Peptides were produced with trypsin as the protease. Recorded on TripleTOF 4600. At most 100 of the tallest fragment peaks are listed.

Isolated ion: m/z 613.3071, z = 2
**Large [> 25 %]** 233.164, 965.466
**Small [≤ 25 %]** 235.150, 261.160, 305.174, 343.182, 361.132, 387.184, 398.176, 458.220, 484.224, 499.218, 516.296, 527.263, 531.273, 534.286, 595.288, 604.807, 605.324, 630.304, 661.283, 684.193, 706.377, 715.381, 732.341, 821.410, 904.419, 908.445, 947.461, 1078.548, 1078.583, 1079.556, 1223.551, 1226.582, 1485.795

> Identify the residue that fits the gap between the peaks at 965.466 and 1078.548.
The interval measures 113.082 and matches leucine or isoleucine (L/I), residue mass 113.084.

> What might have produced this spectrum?
FLGSDTATQASK, 0.99

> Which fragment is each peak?
233.164: a2
261.160: b2
531.273: y11-NH3^2
534.286: y5
604.807: p-NH3^2
605.324: y6
706.377: y7
821.410: y8
904.419: b9-NH3
908.445: y9
947.461: y10-H2O
965.466: y10
1078.548: y11

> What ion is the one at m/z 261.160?
You are looking at b2 at m/z 261.160, which corresponds to the first 2 residues (FL), charge 1+.

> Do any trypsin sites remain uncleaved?
It has none.